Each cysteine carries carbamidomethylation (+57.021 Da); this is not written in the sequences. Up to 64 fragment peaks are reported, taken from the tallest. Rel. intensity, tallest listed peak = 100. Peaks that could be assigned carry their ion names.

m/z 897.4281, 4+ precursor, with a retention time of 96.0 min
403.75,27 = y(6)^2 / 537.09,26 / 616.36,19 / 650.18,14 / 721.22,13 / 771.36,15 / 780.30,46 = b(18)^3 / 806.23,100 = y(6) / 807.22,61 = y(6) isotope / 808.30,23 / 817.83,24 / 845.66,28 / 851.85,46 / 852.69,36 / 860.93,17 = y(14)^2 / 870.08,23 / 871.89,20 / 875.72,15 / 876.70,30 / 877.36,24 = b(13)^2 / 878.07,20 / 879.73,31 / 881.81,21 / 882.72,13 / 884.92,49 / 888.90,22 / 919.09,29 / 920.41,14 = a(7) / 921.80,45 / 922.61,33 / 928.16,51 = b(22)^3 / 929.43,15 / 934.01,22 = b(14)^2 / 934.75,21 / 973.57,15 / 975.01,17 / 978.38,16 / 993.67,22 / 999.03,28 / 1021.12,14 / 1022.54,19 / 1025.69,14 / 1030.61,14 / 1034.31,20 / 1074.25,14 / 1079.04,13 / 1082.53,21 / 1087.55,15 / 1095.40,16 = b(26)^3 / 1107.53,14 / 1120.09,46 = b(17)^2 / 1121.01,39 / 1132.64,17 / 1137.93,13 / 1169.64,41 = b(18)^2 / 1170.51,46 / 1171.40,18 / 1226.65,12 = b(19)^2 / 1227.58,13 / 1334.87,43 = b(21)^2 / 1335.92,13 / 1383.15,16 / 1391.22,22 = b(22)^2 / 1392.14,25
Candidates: {"EFWEKEVEEIDRYLEDQVNTDLPYEIER": "strong"}
Theoretical neutral mass: 3585.6787 Da
Precursor error: +1.3 ppm
Bond coverage: 8 of 27
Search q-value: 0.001

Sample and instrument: Conditions of this sample: material: liver. Proteins were subjected to digestion with trypsin. Fragmentation: CID. Fragment masses are of low resolution, good to about 0.5 m/z.